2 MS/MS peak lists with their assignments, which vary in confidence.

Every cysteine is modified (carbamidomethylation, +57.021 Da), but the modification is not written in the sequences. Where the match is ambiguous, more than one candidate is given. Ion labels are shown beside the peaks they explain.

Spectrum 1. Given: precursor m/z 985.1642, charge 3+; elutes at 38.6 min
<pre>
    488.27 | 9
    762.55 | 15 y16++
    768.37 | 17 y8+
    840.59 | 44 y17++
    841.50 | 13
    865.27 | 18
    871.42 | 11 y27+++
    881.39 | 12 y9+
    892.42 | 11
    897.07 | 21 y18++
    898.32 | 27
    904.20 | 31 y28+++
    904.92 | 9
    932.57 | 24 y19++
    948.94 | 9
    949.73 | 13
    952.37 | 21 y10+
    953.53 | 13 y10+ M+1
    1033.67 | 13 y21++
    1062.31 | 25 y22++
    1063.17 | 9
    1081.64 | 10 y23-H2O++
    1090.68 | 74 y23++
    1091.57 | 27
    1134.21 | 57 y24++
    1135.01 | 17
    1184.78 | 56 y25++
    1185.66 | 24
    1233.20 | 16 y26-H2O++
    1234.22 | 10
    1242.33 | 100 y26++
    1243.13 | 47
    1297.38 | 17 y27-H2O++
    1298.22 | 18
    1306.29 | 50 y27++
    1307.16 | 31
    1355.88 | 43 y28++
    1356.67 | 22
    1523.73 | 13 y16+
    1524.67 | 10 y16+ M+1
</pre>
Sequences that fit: {"IEVQDTSGGTTALRPSASTQALSSSVSSSK with an M+1 precursor": "90%"}
Explained intensity: 69%
Protein's organism: Homo sapiens

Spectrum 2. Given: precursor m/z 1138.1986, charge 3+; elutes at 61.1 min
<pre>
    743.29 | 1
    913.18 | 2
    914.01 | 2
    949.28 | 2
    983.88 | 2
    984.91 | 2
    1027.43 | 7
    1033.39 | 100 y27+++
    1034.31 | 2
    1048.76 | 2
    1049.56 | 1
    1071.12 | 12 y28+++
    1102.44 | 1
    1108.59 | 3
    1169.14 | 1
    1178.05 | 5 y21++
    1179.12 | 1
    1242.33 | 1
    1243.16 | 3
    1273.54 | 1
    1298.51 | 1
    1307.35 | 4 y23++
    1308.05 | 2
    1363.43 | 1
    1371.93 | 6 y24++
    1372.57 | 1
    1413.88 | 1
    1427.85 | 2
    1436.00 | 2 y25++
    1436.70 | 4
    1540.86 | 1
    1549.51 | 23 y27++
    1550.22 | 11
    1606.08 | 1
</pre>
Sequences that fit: {"TTIPEEEEEEEEAAGVVVEEELFHQQ(+0.98)GTPR": "35%", "TTIPEEEEEEEEAAGVVVEEELFHQ(+0.98)QGTPR": "30%", "TTIPEEEEEEEEAAGVVVEEELFHQQGTPR with an M+1 precursor": "15%"}

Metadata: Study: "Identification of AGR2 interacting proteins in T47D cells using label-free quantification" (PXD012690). Sample source (organism): Homo sapiens. Experimental condition: strain: T47D; material: cell lysate pull-down eluate; medium: DMEM high glucose with 10% fetal bovine serum. For digestion, trypsin was used. How were the spectra acquired? On LTQ Orbitrap Velos, using CID. The fragment scans are low resolution (about ±0.5 m/z).